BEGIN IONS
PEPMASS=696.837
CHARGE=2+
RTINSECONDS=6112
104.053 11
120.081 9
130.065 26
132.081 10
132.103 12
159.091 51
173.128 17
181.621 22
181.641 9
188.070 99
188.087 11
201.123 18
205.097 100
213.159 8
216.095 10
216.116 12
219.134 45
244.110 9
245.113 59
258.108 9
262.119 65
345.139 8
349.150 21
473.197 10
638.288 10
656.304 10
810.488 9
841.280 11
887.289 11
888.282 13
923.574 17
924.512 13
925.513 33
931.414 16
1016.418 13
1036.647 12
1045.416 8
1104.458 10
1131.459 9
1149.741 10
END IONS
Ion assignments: 132.103 -> y1 +L, 219.134 -> y2 +S, 216.095 -> b2 +TN, 345.139 -> b3 +E, 473.197 -> b4 +Q, 201.123 -> y2-H2O, 104.053 -> Imm-M
Likeliest peptide: TNEQTVQEMLSL (prob. 85%)
Monoisotopic mass: 1391.6602 Da
Share of listed intensity explained: 13%
Bond coverage: 5 of 11
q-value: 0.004
Observed mass: 1391.659 Da
Stretches of unproven order: T1-N2, T5-L10

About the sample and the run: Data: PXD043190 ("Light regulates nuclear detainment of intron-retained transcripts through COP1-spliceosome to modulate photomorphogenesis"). The specimen is from Arabidopsis thaliana. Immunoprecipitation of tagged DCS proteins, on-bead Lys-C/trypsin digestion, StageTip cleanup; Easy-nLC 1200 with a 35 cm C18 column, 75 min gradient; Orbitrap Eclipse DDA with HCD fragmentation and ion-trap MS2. Sample details: genotype: DCS2 overexpression (YFP tag); treatment: immunoprecipitation bait DCS2 (YFP tag). Protein digestion was performed with trypsin. Tandem mass spectra were obtained by HCD.